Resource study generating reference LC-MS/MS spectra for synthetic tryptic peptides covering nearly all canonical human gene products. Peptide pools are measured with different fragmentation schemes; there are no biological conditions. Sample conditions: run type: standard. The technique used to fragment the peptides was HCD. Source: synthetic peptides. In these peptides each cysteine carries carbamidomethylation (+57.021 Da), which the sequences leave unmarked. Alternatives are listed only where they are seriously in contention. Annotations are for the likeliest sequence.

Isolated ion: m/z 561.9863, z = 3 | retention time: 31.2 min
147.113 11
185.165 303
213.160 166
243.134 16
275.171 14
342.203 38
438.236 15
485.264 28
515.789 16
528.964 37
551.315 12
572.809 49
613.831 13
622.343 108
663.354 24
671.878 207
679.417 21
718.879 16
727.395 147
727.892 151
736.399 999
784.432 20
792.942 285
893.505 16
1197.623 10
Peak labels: 147.113 y1+ +K; 275.171 y2+ +Q; 438.236 y3+ +Y; 551.315 y4+ +L; 679.417 y5+ +K; 893.505 y7+ +VD; 515.789 y8++ +H; 572.809 y9++ +N; 622.343 y10++ +V; 671.878 y11++ +V; 736.399 y12++ +E; 792.942 y13++ +L; 528.964 y13+++; 213.160 b2+ +VL; 342.203 b3+ +E; 613.831 y10-NH3++; 727.395 y12-H2O++; 727.892 y12-NH3++; 784.432 y13-NH3++; 185.165 a2+; 243.134 LE internal
Sequences that fit:
#1 VLEVVNHVDKLYQK (confident)
Mods: none
Chemical formula: C77H126N20O22
Precursor error: +0.9 ppm
Measured neutral mass: 1682.937 Da